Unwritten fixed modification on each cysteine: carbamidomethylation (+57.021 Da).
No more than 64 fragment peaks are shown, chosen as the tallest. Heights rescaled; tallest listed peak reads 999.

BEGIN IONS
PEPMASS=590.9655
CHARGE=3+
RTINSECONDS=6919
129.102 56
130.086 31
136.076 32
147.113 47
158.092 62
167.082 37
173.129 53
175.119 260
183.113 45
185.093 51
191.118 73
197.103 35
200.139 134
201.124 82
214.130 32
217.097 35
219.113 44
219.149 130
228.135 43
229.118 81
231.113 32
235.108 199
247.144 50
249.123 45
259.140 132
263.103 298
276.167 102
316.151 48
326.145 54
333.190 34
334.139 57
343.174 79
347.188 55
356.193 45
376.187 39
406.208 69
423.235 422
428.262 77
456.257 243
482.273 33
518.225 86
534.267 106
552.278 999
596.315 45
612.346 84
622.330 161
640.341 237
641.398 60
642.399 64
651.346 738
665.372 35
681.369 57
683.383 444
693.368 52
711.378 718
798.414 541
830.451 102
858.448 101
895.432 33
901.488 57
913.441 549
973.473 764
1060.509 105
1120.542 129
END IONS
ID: GRELPSAFDFVEFTR
Est. probability: 99%
Precursor mass error: +0.6 ppm
Explained intensity: 91%
Bond coverage: 12 of 14
Taxon: Dicentrarchus labrax
Measured neutral mass: 1769.875 Da
Peak labels:
552.278	y4
973.473	b9
651.346	y5
711.378	b7
913.441	y7
798.414	y6
683.383	a7
423.235	y3
263.103	int FD
175.119	y1
456.257	b4
640.341	b6
235.108	int FD-CO
622.330	b6-H2O
259.140	y2-NH3
219.149	int FV-CO
1120.542	b10
534.267	y4-H2O
1060.509	y8
830.451	a8
276.167	y2
858.448	b8
518.225	int PSAFD
612.346	a6
201.124	int VE-CO
229.118	int VE
343.174	b3
428.262	a4
191.118	int AF-CO
406.208	y3-NH3
158.092	y1-NH3
334.139	int AFD
347.188	b7-H2O 2+
326.145	b3-NH3
693.368	b7-H2O
185.093	int PS
247.144	int FV
356.193	b7 2+
249.123	int FT
219.113	int AF
376.187	int FVE
167.082	int PS-H2O
197.103	b2-NH3
895.432	y7-H2O
231.113	int FT-H2O
214.130	b2

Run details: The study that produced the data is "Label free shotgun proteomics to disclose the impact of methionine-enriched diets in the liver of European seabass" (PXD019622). This sample is of Dicentrarchus labrax origin. Recorded for this sample: material: liver; time: 85 days of feeding. The proteins underwent trypsin digestion. Which instrument? Q Exactive.